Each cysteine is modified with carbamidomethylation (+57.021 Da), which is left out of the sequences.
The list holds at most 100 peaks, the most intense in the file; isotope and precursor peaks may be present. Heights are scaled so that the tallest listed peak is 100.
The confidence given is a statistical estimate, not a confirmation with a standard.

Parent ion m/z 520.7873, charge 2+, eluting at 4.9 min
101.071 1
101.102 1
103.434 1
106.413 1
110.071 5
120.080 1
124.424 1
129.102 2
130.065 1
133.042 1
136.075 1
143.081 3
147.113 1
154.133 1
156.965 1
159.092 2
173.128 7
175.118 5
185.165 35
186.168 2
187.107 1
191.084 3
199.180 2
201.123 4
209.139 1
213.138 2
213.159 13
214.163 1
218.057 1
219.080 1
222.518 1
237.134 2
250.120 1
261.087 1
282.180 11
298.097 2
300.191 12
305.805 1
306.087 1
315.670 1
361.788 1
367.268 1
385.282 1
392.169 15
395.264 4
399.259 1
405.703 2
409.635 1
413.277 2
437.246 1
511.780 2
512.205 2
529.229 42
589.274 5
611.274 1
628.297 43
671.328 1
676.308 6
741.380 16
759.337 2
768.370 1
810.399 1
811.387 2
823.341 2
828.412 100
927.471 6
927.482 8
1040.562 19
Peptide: LVSIVHGCR (confident)
Explained intensity: 86%; Cleavages seen: 7 of 8; Residues the ladder does not order: G7-C8
Peak annotations:
y1	175.118
y3	392.169
y4	529.229
y5	628.297
y6	741.380
y7	828.412
y8	927.482
b2	213.159
b3	300.191
b4	413.277
y4-17	512.205
y5-17	611.274
y7-18	810.399
y7-17	811.387
y7-18^2	405.703
b3-18	282.180
b4-18	395.264
a2	185.165
a4	385.282
precursor-18^2	511.780
precursor	1040.562
internal-SI-28	173.128
internal-VS	187.107
internal-SI	201.123
internal-VH-28	209.139
internal-GC	218.057
internal-VH	237.134
internal-VSIV	399.259
internal-SIVH	437.246
Imm-H	110.071
Imm-C(cam)	133.042
a2 13C	186.168
b2 13C	214.163

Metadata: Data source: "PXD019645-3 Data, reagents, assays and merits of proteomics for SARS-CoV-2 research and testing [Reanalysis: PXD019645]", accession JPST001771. Sample conditions: material: cells. Cleaved with trypsin. Spectra were acquired on Orbitrap Fusion Lumos.